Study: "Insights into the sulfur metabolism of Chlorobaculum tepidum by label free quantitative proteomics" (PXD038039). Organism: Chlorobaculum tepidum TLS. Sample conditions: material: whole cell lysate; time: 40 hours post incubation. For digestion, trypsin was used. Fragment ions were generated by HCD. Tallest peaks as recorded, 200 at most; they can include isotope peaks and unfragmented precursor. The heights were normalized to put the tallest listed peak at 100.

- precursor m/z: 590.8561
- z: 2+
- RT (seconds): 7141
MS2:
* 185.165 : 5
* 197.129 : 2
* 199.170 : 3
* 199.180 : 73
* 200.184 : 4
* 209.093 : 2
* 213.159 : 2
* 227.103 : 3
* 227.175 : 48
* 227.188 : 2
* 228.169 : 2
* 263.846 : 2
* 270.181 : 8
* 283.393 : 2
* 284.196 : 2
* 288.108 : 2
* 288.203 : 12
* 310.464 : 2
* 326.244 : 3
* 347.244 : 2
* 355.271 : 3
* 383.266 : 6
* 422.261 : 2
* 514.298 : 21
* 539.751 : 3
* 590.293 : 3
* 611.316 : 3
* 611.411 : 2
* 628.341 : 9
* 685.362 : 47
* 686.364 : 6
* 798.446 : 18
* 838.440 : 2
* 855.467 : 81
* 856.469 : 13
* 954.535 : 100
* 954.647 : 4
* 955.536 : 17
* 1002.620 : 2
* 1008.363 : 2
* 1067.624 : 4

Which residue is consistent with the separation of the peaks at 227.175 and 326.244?
Observed 99.069, residue mass 99.068, matched to valine (V).

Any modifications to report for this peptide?
No, nothing to report.

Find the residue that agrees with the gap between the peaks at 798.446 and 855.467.
Spacing 57.021 -> glycine (G), residue mass 57.021.

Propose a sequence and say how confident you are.
LIVGLGNPELR (99%)

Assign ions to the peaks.
ion	m/z
int IV-CO	185.17
a2	199.18
a2 isotope	200.18
int PE-H2O	209.09
int IV	213.16
int PE	227.10
b2	227.18
int IVG	270.18
y2	288.20
b3	326.24
a4	355.27
b4	383.27
y4	514.30
y5-NH3	611.32
y5	628.34
y6	685.36
y6 isotope	686.36
y7	798.45
y8-NH3	838.44
y8	855.47
y8 isotope	856.47
y9	954.54
y9 isotope	955.54
y10	1067.62

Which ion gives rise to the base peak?
m/z 954.535 is assigned as y9, that is, the last 9 residues (VGLGNPELR), charge 1+.

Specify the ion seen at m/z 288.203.
Ion y2 is the peak at m/z 288.203: the last 2 residues (LR), charge 1+.